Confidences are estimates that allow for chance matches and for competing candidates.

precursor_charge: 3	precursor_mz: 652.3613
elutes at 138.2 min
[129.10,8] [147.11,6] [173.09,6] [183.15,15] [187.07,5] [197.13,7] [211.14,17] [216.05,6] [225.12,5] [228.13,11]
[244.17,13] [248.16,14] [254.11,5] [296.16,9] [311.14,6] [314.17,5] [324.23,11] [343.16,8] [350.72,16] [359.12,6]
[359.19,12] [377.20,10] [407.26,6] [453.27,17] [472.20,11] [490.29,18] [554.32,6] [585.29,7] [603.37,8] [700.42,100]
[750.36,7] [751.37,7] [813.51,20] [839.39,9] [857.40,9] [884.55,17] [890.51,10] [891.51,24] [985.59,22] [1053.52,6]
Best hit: LNDELGAGSLTALPIIETK
Conf.: 99%
Modifications: none
Precursor mass error: -0.1 ppm
Share of listed intensity explained: 78%
Residues the ladder does not order: L1-N2, G6-S9
Interpreted peaks: y6 at 700.42, y9 at 985.59, y7 at 813.51, y4 at 490.29, int. PIIE at 453.27, y8 at 884.55, int. LP at 211.14, y6^2 at 350.72, int. LP-CO at 183.15, y2 at 248.16, y3-H2O at 359.19, int. LPI at 324.23, b4 at 472.20, b2 at 228.13, y3 at 377.20, b9 at 857.40, b9-H2O at 839.39, b3 at 343.16, y1-H2O at 129.10, y5 at 603.37, b5 at 585.29, int. TA at 173.09, b11-H2O at 1053.52, int. PIIET at 554.32, int. NDE at 359.12, y1 at 147.11, y7^2 at 407.26

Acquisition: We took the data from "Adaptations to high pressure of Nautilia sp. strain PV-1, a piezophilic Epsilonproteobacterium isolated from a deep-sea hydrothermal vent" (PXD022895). The sample analysed here came from Nautilia sp. PV-1. The study examines how hydrostatic pressure affects protein expression in a piezophilic, thermophilic, chemolithoautotrophic deep-sea vent bacterium. Cells were grown in a high-pressure continuous culture at high pressure (20 MPa) and low pressure, and in low-pressure batch culture, and compared by label-free spectral-counting proteomics with two biological and two technical replicates. Experimental condition: strain: PV-1; material: cells; genome: NZ_CP026530. Protein digestion was performed with trypsin. The mass spectrometer was Q Exactive HF.